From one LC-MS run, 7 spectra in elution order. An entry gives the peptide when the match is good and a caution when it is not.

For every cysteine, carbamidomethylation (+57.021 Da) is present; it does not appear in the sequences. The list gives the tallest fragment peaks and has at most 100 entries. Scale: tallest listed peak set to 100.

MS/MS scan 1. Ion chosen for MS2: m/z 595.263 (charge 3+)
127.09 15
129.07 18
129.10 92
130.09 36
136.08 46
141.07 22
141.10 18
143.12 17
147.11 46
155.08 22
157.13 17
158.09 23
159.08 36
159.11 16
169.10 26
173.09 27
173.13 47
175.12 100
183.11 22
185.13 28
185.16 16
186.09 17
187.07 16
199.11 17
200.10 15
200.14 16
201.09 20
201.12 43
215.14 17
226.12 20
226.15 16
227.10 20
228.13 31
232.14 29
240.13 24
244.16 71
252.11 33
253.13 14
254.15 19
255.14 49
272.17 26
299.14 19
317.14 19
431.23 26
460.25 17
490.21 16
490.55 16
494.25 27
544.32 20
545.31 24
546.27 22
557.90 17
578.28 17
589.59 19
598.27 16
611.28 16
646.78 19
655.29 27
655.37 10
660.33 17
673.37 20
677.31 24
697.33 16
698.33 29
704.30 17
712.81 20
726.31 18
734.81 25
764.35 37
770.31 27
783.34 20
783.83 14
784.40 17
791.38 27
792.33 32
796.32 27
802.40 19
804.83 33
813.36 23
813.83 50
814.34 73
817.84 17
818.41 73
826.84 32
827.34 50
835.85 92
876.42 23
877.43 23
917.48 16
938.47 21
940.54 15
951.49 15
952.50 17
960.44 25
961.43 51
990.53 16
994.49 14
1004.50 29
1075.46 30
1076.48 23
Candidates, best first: unassigned
Precursor neutral mass: 1782.767 Da

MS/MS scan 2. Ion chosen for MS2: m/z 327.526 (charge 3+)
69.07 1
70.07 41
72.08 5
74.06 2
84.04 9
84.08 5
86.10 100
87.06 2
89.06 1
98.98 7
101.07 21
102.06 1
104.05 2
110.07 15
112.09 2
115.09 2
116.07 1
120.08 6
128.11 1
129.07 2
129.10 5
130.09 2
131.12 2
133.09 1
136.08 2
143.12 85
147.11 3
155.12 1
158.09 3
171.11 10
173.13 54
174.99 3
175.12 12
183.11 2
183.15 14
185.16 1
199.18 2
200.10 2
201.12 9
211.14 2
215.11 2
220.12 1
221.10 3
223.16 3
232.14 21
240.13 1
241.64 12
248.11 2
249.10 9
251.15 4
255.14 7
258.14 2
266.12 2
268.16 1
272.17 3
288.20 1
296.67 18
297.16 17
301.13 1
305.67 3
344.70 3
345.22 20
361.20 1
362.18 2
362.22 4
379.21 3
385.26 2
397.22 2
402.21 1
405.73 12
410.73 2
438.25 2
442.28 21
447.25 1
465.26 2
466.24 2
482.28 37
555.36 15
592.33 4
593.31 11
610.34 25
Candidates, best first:
- GLSLQHIGR (confidence 0.90)
PTMs: none; Elemental formula: C42H73N15O12; Calculated monoisotopic mass: 979.5563 Da; Precursor neutral mass: 979.556 Da
Annotated peaks: 86.10: imm L/I | 143.12: a2+ | 173.13: internal-LS-CO | 482.28: y4+ | 610.34: y5+ | 101.07: imm Q | 232.14: y2+ | 345.22: y3+ | 297.16: y5-NH3++ | 110.07: imm H | 405.73: y7++ | 241.64: y4++ | 175.12: y1+ | 593.31: y5-NH3+ | 171.11: b2+ | 84.04: imm Q-NH3 | 201.12: internal-LS | 362.22: y6++ | 251.15: internal-HI | 223.16: internal-HI-CO | 379.21: internal-LQH | 305.67: y5++ | 158.09: y1-NH3+ | 183.11: internal-LS-H2O | 466.24: internal-SLQH | 112.09: imm R-NH3 | 397.22: y7-NH3++ | 215.11: y2-NH3+ | 258.14: b3+ | 465.26: y4-NH3+ | 266.12: internal-QH | 240.13: b3-H2O+

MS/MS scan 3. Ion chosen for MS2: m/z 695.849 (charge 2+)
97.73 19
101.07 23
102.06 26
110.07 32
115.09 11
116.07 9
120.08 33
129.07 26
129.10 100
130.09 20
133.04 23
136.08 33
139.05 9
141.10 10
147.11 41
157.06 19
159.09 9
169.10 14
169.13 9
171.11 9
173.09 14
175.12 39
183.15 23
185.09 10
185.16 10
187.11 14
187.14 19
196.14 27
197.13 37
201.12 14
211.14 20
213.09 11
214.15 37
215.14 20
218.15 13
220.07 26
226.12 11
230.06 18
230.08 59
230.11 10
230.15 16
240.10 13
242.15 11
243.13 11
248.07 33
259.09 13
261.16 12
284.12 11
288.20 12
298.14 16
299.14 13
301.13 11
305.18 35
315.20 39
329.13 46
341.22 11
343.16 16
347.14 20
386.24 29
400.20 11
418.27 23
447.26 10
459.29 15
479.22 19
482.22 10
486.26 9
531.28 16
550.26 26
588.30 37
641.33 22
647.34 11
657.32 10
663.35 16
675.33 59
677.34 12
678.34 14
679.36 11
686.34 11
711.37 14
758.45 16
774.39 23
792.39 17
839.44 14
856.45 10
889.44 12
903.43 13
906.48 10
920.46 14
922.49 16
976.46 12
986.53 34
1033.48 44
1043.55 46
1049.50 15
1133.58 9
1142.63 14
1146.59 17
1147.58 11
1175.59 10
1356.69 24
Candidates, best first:
- CSVGPMSSVVAPAK isolated at M+1 (confidence 0.99)
PTMs: only the fixed ones; Elemental formula: C58H100N16O19S2; Calculated monoisotopic mass: 1388.6792 Da; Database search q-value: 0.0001; Protein: Sodium-dependent dopamine transporter (Slc6a3, Q61327); Precursor neutral mass: 1389.683 Da (M+1 peak)
Annotated peaks: 129.10: y1-H2O+ | 329.13: b3-H2O+ | 1043.55: y11+ | 147.11: y1+ | 315.20: y3+ | 986.53: y10+ | 248.07: b2+ | 386.24: y4+ | 220.07: a2+ | 133.04: a1+ | 130.09: y1-NH3+ | 347.14: b3+ | 230.06: b2-H2O+ | 758.45: y8+ | 201.12: y2-NH3+ | 1142.63: y12+ | 218.15: y2+ | 686.34: parent-H2O++

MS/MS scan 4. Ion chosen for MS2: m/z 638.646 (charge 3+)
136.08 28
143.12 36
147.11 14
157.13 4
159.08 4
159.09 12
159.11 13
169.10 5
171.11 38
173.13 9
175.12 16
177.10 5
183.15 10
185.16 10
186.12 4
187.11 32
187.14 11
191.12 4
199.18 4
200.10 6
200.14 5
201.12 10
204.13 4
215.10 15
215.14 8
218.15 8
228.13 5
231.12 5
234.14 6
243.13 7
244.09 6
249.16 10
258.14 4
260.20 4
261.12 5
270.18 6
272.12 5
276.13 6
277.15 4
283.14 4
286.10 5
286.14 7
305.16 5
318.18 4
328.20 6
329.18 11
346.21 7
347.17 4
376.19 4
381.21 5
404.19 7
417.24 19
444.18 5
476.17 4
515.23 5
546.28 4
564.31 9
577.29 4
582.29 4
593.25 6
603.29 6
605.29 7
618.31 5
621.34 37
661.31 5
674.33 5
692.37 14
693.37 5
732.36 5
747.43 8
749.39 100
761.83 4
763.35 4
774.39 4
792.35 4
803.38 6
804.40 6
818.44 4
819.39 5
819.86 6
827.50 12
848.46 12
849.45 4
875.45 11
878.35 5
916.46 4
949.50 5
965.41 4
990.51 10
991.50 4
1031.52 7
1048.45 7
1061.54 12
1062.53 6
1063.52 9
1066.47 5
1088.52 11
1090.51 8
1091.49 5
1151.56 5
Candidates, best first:
- AVVN[+0.9840]GYSASDTVGAGFAQAK (confidence 0.95)
PTMs: deamidation on N4; Elemental formula: C83H128N22O30; Calculated monoisotopic mass: 1912.9167 Da; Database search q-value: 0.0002; Protein: Heat shock 70 kDa protein 12A (Hspa12a, Q8K0U4); Precursor neutral mass: 1912.916 Da
Annotated peaks: 749.39: y8+ | 171.11: b2+ | 621.34: y6+ | 143.12: a2+ | 187.11: internal-VN[+0.9840]-CO | 136.08: imm Y | 417.24: y4+ | 215.10: internal-VN[+0.9840] | 147.11: y1+ | 692.37: y7+ | 848.46: y9+ | 329.18: y3-NH3+ | 201.12: y2-NH3+ | 564.31: y5+ | 218.15: y2+ | 1048.45: b11-H2O+ | 605.29: b6+ | 346.21: y3+ | 404.19: internal-GFAQ | 603.29: y13-NH3++ | 270.18: b3+ | 200.10: internal-AQ | 276.13: internal-AGF | 328.20: y3-H2O+ | 228.13: internal-VGA | 200.14: y2-H2O+ | 1151.56: y12+ | 272.12: internal-VN[+0.9840]G | 732.36: y8-NH3+ | 1066.47: b11+ | 159.08: internal-SA | 347.17: internal-FAQ | 965.41: b10+ | 763.35: b8+ | 258.14: internal-TVG

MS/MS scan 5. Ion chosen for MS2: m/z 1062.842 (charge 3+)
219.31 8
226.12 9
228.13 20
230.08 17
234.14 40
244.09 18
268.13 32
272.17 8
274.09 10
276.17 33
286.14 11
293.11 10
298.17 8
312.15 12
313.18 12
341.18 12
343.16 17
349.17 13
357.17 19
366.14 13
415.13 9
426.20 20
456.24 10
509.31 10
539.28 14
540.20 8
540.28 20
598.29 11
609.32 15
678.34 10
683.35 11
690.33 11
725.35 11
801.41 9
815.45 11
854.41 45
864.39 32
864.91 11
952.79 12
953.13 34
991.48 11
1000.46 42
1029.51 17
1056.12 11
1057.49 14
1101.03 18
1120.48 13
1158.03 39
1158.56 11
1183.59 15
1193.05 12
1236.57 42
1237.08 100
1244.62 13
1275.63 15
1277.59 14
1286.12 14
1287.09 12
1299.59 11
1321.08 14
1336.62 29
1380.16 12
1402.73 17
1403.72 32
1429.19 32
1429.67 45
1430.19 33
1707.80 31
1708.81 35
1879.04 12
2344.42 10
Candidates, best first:
- ESLPSTVSANSLYEPEGERQESSVFLDSK isolated at M+1 (confidence 0.90)
PTMs: none; Elemental formula: C136H213N35O53; Calculated monoisotopic mass: 3184.5048 Da; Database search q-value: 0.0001; Protein: Arf-GAP with coiled-coil, ANK repeat and PH domain-containing protein 2 (Acap2, Q6ZQK5); Precursor neutral mass: 3185.504 Da (M+1 peak)
Annotated peaks: 1237.08: y22++ M+1 | 854.41: y15++ | 1000.46: y17++ | 1236.57: y22++ | 234.14: y2+ | 1708.81: y15+ M+1 | 953.13: y26+++ M+1 | 268.13: internal-PST-H2O | 1707.80: y15+ | 1336.62: y24++ | 609.32: y5+ | 1277.59: y23-NH3++ | 1286.12: y23++ | 349.17: y3+ | 952.79: y26+++ | 1193.05: y21++ | 312.15: b3-H2O+ | 1380.16: y25++ | 991.48: y17-H2O++ | 286.14: internal-PST | 801.41: b8+ | 298.17: internal-SLP

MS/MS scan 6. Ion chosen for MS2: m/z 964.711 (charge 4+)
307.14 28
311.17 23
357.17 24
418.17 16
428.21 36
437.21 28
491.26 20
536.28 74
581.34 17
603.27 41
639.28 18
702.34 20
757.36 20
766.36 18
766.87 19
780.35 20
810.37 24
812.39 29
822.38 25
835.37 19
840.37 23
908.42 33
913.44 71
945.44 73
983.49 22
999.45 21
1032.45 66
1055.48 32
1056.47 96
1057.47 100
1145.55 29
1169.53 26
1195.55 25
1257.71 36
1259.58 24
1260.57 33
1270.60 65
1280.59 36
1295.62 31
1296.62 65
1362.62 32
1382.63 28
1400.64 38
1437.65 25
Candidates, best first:
- AVEHVDEGAFQLPHVMQ[+0.9840]VVTQDGAGTSHTTYLQCK isolated at M+1 (confidence 0.55)
- AVEHVDEGAFQ[+0.9840]LPHVMQVVTQDGAGTSHTTYLQCK isolated at M+1 (confidence 0.20)
- AVEHVDEGAFQLPHVMQVVTQDGAGTSHTTYLQCK isolated at M+2 (confidence 0.15)
A deamidated peptide is hard to tell from a heavier isotope of the unmodified one.
Protein: RasGAP-activating-like protein 1 (Rasal1, Q9Z268); Precursor neutral mass: 3854.815 Da (M+1 peak)
Annotated peaks for the first candidate: 536.28: b5+ | 945.44: b17++ | 913.44: y7+ | 1296.62: b12+ | 1280.59: b24++ | 908.42: b9+ | 1055.48: b10+ | 1295.62: y11+ | 812.39: y6+ | 307.14: y2+ | 437.21: b4+ | 780.35: b7+ | 757.36: b14-NH3++ | 418.17: y3-NH3+

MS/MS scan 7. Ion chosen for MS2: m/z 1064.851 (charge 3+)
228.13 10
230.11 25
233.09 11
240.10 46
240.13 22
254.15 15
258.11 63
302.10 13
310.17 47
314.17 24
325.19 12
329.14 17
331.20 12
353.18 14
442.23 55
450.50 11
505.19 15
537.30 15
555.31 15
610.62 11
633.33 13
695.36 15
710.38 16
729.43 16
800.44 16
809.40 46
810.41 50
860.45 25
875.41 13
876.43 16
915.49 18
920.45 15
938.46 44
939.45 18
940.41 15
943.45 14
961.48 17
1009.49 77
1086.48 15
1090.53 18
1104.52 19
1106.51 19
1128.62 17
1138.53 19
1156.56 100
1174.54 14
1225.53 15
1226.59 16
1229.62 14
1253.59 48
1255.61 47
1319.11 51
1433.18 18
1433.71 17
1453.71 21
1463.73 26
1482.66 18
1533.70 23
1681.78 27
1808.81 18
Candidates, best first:
- IAEQLGEGDEVIEKFDYVFAENGTVQYK isolated at M+1 (confidence 0.90)
PTMs: none; Elemental formula: C144H215N33O49; Calculated monoisotopic mass: 3190.5346 Da; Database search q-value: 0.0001; Protein: Phosphomannomutase 1 (Pmm1, O35621); Precursor neutral mass: 3191.531 Da (M+1 peak)
Annotated peaks: 1156.56: y10+ | 1009.49: y9+ | 258.11: internal-EQ | 442.23: b4+ | 1319.11: y23++ | 810.41: y7+ M+1 | 310.17: y2+ | 1255.61: y11+ | 809.40: y7+ | 240.10: internal-EQ-H2O | 938.46: y8+ | 230.11: internal-EQ-CO | 314.17: b3+ | 1533.70: y13+ | 1138.53: y10-H2O+ | 1433.18: b26-NH3++ | 329.14: internal-AEQ | 537.30: y4+ | 555.31: b5+ | 920.45: y8-H2O+ | 695.36: y6+ | 302.10: internal-EGD | 228.13: internal-VQ

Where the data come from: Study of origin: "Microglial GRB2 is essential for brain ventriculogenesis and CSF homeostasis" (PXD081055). Sample source (organism): Mus musculus. The study asks how loss of the adaptor protein GRB2 in microglia affects brain development and cerebrospinal fluid homeostasis. Whole brains from control (Grb2 fl/fl) mice and hydrocephalic mice with microglia-specific Grb2 deletion (Cx3cr1-Cre Grb2 fl/fl) were compared by label-free proteomics. The sample: material: whole brain; genotype: wild type (Grb2 fl/fl control). Cleaved with trypsin. Instrument: Q Exactive Plus, HCD.